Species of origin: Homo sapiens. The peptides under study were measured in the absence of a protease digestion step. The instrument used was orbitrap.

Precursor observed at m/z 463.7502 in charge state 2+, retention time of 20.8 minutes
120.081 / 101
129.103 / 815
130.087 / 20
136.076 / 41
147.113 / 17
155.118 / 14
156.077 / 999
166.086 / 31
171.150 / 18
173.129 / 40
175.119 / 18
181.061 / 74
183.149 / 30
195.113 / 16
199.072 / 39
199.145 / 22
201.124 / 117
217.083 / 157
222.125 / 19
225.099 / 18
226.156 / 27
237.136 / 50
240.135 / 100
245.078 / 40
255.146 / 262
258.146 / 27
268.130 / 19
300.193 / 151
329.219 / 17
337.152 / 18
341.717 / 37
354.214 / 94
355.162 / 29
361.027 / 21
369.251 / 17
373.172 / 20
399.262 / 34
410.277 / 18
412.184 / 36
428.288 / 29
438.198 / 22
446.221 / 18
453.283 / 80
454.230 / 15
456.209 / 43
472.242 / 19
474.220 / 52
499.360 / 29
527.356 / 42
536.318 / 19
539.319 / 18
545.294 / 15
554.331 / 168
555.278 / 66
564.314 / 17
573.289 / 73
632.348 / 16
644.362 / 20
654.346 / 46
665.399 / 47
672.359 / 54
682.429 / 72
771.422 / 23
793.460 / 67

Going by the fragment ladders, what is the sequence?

Precursor m/z 463.7502 at 2+ works out to 925.486 Da neutral mass.

y-ion series, C-terminus onward, starting at 19.018 (water plus a proton):
y1 156.077: +137.059 = H
y2 255.146: +99.069 = V
y3 354.214: +99.068 = V
y4 453.283: +99.069 = V
y5 554.331: +101.048 = T
y6 682.429: +128.098 = K
Delta (MH+ - last y): 244.06 = possibly D + E (order not shown)

From a start of one proton (1.007), the b ions read from the N-terminal end:
b2 245.078: +244.071 = possibly D + E, or M(+15.99) + P (order not shown)
b3 373.172: +128.094 = K
b4 474.220: +101.048 = T
b5 573.289: +99.069 = V
b6 672.359: +99.070 = V
b7 771.422: +99.063 = V
Step from the last b ion to MH+ less water: 137.06 = H

Together the steps give [244.071 Da]KTVVVH, with each open stretch written as its mass.

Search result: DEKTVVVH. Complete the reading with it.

244.071 = DE (calculated 244.070)
Whole peptide: calculated 925.487 Da, measured 925.486.

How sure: high
Assigned peaks:
156.077: y1
255.146: y2
554.331: y5
217.083: a2
300.193: int TVV
201.124: int TV
240.135: int EK-18
354.214: y3
453.283: y4
573.289: b5
682.429: y6
793.460: y7-18
555.278: b5-18
672.359: b6
474.220: b4
237.136: y2-18
665.399: y6-17
654.346: b6-18
456.209: b4-18
173.129: int TV-28
245.078: b2
341.717: y6(2+)
399.262: int TVVV
428.288: int KTVV
355.162: b3-18
258.146: int EK
771.422: b7
199.145: int VV
373.172: b3
644.362: a6
536.318: y5-18
171.150: int VV-28
329.219: int KTV
545.294: a5